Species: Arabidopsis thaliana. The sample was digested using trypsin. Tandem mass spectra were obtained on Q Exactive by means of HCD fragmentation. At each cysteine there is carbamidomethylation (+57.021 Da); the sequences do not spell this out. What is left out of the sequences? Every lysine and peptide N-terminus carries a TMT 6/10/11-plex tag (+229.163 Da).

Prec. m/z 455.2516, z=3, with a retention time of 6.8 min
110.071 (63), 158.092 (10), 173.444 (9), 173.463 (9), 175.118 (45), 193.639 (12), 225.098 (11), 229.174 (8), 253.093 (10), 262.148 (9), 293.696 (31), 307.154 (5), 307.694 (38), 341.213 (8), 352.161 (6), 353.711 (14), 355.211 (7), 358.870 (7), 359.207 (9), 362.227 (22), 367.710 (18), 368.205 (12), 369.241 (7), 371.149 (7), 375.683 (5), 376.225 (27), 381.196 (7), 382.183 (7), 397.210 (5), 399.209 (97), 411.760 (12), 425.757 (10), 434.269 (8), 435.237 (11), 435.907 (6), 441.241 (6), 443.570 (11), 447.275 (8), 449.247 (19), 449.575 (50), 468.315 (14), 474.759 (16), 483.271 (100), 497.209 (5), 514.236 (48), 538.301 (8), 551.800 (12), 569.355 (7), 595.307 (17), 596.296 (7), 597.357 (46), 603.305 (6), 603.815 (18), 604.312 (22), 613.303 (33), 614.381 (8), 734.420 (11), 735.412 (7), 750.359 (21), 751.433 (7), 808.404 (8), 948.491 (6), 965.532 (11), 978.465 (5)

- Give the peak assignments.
  175.12 → y_1
262.15 → y_2
399.21 → y_3
514.24 → y_4
613.30 → y_5
307.15 → y_5++
750.36 → y_6
375.68 → y_6++
978.47 → y_8
193.64 → b_1++
614.38 → b_3
307.69 → b_3++
751.43 → b_4
376.23 → b_4++
425.76 → b_5++
965.53 → b_6
483.27 → b_6++
551.80 → b_7++
595.31 → b_8++
158.09 → y_1-NH3
381.20 → y_3-H2O
382.18 → y_3-NH3
497.21 → y_4-NH3
468.32 → b_2-NH3
597.36 → b_3-NH3
734.42 → b_4-NH3
367.71 → b_4-NH3++
474.76 → b_6-NH3++
449.25 → p-H2O+++
449.58 → p-NH3+++
225.10 → internal HS
253.09 → internal DH
352.16 → internal HVD
110.07 → immonium H

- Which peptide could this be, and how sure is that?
  1) RVEHVDHSR - almost certain

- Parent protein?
  Monodehydroascorbate reductase 1, peroxisomal (MDAR1, Q9LFA3), residues 311 to 319; number of other genes with the same peptide: 1.

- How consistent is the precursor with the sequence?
  The calculated value is m/z 455.2513, and the resulting error is +0.8 ppm.

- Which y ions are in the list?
  y1, y2, y3, y4, y5, y6 and y8.

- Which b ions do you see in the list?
  b1, b3, b4, b5, b6, b7 and b8.